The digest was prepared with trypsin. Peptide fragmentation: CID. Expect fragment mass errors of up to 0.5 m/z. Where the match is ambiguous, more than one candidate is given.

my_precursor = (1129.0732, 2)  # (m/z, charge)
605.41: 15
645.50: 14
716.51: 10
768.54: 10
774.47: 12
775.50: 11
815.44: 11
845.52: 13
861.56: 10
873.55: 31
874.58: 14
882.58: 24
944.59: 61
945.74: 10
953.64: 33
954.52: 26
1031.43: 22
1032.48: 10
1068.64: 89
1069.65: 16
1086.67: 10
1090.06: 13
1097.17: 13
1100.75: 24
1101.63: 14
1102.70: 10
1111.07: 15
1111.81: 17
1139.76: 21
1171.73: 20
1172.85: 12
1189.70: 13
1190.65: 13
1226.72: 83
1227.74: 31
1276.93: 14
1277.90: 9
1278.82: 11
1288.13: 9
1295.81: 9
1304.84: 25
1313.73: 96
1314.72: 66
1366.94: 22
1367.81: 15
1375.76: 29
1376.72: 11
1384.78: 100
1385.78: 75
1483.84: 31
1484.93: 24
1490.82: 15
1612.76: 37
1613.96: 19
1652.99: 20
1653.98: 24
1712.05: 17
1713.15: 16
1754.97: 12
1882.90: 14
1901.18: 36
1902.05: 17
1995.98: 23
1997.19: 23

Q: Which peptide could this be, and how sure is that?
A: LFGEVVEVASSADANYTFIPK (very strong)

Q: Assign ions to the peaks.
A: y5 at 605.41, y6 +Y at 768.54, y7 +N at 882.58, y8 +A at 953.64, y9 +D at 1068.64, y10 +A at 1139.76, y11 +S at 1226.72, y12 +S at 1313.73, y13 +A at 1384.78, y14 +V at 1483.84, y15 +E at 1612.76, y16 +V at 1712.05, b6 at 645.50, b7 +E at 774.47, b8 +V at 873.55, b9 +A at 944.59, b12 +SSA at 1189.70, b13 +D at 1304.84, b14 +A at 1375.76, b16 +NY at 1652.99, b18 +TF at 1901.18, b11-18 at 1100.75, b12-18 at 1171.73, b18-18 at 1882.90, b19-18 at 1995.98, a8 at 845.52, b8 isotope at 874.58, b9 isotope at 945.74, y8 isotope at 954.52, y9 isotope at 1069.65, b11-18 isotope at 1101.63, b12-18 isotope at 1172.85, y11 isotope at 1227.74, y12 isotope at 1314.72, b14 isotope at 1376.72, y13 isotope at 1385.78, y14 isotope at 1484.93, b16 isotope at 1653.98, y16 isotope at 1713.15, b18 isotope at 1902.05